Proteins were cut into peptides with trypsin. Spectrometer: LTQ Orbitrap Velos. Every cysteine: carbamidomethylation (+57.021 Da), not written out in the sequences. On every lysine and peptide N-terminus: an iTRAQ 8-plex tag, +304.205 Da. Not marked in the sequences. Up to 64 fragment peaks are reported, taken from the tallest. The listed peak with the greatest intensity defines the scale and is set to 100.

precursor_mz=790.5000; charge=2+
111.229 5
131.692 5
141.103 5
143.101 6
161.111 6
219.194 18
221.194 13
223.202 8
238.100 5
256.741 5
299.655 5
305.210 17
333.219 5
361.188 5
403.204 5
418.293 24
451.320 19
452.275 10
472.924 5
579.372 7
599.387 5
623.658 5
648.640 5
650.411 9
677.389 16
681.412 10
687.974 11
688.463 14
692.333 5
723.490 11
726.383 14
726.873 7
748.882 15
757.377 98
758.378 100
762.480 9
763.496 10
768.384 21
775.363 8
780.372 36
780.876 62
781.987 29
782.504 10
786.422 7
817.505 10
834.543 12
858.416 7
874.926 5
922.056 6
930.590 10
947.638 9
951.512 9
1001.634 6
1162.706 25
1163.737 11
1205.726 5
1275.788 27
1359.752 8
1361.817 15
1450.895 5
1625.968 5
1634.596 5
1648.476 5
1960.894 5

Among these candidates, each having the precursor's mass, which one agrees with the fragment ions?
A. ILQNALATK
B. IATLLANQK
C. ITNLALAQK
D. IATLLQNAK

Select C (ITNLALAQK). Matching b and y ions: 3 for A, 5 for B, 11 for C and 3 for D.

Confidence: 0.99
Peaks accounted for: 305.210 tag ion | 418.293 b1 | 451.320 y1 | 579.372 y2 | 650.411 y3 | 763.496 y4 | 781.987 p-NH3++ | 817.505 b5 | 834.543 y5 | 930.590 b6 | 947.638 y6 | 1001.634 b7 | 1162.706 y8